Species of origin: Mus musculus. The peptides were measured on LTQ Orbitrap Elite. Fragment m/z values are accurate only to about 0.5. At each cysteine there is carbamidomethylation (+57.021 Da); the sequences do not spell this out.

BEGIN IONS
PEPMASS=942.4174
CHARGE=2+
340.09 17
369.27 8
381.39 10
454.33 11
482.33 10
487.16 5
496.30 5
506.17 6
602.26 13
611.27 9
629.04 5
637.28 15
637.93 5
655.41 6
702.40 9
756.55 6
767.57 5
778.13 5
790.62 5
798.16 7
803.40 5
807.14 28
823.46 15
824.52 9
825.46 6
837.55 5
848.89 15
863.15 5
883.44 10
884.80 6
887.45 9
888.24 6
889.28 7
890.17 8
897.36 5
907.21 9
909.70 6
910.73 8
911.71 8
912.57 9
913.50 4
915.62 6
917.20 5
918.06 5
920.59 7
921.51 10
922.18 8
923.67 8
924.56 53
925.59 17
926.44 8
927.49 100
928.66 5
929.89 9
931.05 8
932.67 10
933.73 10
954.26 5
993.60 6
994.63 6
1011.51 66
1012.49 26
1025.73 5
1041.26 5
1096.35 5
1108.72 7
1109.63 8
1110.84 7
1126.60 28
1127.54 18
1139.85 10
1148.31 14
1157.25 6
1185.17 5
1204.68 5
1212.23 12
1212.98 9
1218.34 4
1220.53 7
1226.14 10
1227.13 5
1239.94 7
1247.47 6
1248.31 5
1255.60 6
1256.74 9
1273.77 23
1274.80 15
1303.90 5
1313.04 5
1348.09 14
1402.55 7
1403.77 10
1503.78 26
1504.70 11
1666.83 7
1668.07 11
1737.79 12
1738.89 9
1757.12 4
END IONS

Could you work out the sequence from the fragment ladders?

Precursor m/z 942.4174, charge 2+, neutral mass 1882.820 Da.

y ladder as read from the C-terminus, with water plus a proton (19.018) as the base:
y(n) 381.39: +362.37 = residues not identified by this step
y(n) 496.30: +114.91 = D
y(n) 823.46: +327.16 = residues not identified by this step
y(n) 924.56: +101.10 = T
y(n) 1011.51: +86.95 = S
y(n) 1126.60: +115.09 = D
y(n) 1273.77: +147.17 = F
Beyond the last y ion, up to the whole peptide (MH+): 610.06 = residues not identified by this step

Reading the b ions from the N-terminus, with a proton (1.007) as the start:
b(n) 369.27: +368.26 = residues not identified by this step
b(n) 482.33: +113.06 = L/I
b(n) 611.27: +128.94 = E
b(n) 1503.78: +892.51 = residues not identified by this step
b(n) 1666.83: +163.05 = Y
b(n) 1737.79: +70.96 = A
Remainder from the last b ion to MH+ minus water: 128.03 = K/Q

Combined: {368.26}LEFDST{327.16}DYA(K/Q). These steps give only the mass of each gap. Each L may be isoleucine.

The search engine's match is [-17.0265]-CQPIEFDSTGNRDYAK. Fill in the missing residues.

[-17.0265]-C[+57.0215]QP weighs 368.115, for the gap of 368.26.
GNR weighs 327.166, for the gap of 327.16.
Calculated mass 1882.816 Da; observed 1882.820 Da.

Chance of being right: 99%
Annotation: 369.27 -> b3, 381.39 -> y3, 454.33 -> a4, 482.33 -> b4, 496.30 -> y4, 611.27 -> b5, 807.14 -> y14^2, 823.46 -> y7, 824.52 -> y7 iso1, 924.56 -> y8, 925.59 -> y8 iso1, 933.73 -> precursor-H2O^2, 993.60 -> y9-H2O, 994.63 -> y9-NH3, 1011.51 -> y9, 1012.49 -> y9 iso1, 1109.63 -> y10-NH3, 1126.60 -> y10, 1127.54 -> y10 iso1, 1204.68 -> a11, 1255.60 -> y11-H2O, 1273.77 -> y11, 1274.80 -> y11 iso1, 1503.78 -> b13, 1504.70 -> b13 iso1, 1666.83 -> b14, 1737.79 -> b15, 1738.89 -> b15 iso1